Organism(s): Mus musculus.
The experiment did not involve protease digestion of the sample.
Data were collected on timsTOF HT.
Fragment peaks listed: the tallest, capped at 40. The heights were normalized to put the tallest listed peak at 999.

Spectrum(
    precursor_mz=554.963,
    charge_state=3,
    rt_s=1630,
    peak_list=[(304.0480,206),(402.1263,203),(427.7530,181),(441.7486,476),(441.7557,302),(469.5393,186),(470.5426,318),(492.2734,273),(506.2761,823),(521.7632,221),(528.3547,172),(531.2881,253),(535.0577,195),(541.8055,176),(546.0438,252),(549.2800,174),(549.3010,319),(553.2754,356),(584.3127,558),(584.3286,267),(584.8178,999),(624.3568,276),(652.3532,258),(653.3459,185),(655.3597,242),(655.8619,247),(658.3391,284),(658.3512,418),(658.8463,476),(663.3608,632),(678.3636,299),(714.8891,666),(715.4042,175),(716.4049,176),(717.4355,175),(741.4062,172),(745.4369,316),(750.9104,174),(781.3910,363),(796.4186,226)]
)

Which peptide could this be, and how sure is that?
1. AYLGRLAHEVGWKY (confidence 99%)

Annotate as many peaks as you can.
b9^2 506.2761; y12^2 714.8891; b11^2 584.3127; b8^2 441.7486; y11^2 658.3512; y6 781.3910; y4 553.2754; b7 745.4369; y5 652.3532; y13^3 531.2881; y13^2 796.4186; prec-NH3^3 549.2800; b13^2 741.4062